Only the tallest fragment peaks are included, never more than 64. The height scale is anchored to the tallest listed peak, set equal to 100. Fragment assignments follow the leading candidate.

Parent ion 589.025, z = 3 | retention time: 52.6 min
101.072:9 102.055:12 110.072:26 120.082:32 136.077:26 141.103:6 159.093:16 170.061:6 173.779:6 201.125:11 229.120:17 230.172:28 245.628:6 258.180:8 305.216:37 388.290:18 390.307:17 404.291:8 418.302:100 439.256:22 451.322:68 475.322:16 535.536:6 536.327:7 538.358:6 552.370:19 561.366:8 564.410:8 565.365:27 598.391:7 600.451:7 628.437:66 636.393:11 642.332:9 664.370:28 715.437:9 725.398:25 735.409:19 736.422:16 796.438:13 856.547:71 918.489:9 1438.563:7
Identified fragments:
201.125 → int(LD-CO)
229.120 → int(LD)
305.216 → cleaved tag
390.307 → a(1)
418.302 → b(1)
439.256 → int(PLLD)
451.322 → y(1)
565.365 → y(2)
600.451 → a(3)
628.437 → b(3)
725.398 → y(3)
796.438 → y(4)
856.547 → b(5)
Sequence: [TMTpro]-LPLLDIAC[Carbamidomethyl]NK[TMTpro]
Probability: 0.99
Modified residues: a TMTpro tag on the N-terminus, carbamidomethylation on C8 and a TMTpro tag on K10
Bond coverage: 7 of 9
Source protein: Phytanoyl-CoA hydroxylase-interacting protein (Phyhip, Q8K0S0)
Position in protein: 254-263
Measured neutral mass: 1764.053 Da
Order not shown by the fragments: P2-L3, L4-D5

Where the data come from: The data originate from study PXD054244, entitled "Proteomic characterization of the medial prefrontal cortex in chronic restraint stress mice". Sampled organism(s): Mus musculus. Experimental condition: material: medial prefrontal cortex. Digestion of the proteins employed trypsin. The instrument in this experiment was Orbitrap Fusion Lumos.